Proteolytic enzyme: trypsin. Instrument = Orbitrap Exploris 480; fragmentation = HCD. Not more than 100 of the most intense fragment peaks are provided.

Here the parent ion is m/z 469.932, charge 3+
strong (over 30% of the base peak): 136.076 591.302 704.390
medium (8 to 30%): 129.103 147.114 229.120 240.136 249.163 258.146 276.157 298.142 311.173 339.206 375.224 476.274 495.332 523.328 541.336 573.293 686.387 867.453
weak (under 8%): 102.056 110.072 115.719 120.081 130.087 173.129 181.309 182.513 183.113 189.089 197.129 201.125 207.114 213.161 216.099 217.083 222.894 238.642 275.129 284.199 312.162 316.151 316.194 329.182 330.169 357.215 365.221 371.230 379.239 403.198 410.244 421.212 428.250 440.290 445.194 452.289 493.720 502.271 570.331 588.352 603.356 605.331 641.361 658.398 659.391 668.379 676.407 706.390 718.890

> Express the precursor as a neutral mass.
1406.774 Da. Working: subtract the proton mass 1.00728 from the m/z, then multiply by 3.

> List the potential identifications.
EKVLAYLDTVEK
Chance of being right: 99%
Alternative assignments: nothing close

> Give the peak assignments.
mz,ion
102.056,a1
129.103,y1-H2O
130.087,y1-NH3
136.076,imm. Y
147.114,y1
173.129,int. TV-CO
183.113,int. TV-H2O
189.089,int. DT-CO
201.125,int. TV
213.161,int. VL
217.083,int. DT
229.120,int. LD
238.642,y4²⁺
240.136,b2-H2O
258.146,b2
276.157,y2
284.199,int. VLA
298.142,int. DTV-H2O
316.151,int. DTV
330.169,int. LDT
339.206,b3-H2O
357.215,b3
375.224,y3
445.194,int. DTVE
452.289,b4-H2O
476.274,y4
523.328,b5-H2O
541.336,b5
573.293,y5-H2O
591.302,y5
686.387,b6-H2O
704.390,precursor²⁺
867.453,y7

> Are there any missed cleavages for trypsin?
Missed cleavage count: 1; located after K2.

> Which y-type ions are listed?
y1, y2, y3, y4, y5 and y7.

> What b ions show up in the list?
b2, b3 and b5.

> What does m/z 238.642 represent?
The ion y4²⁺ gives the peak at m/z 238.642; it corresponds to the last 4 residues (TVEK), charge 2+.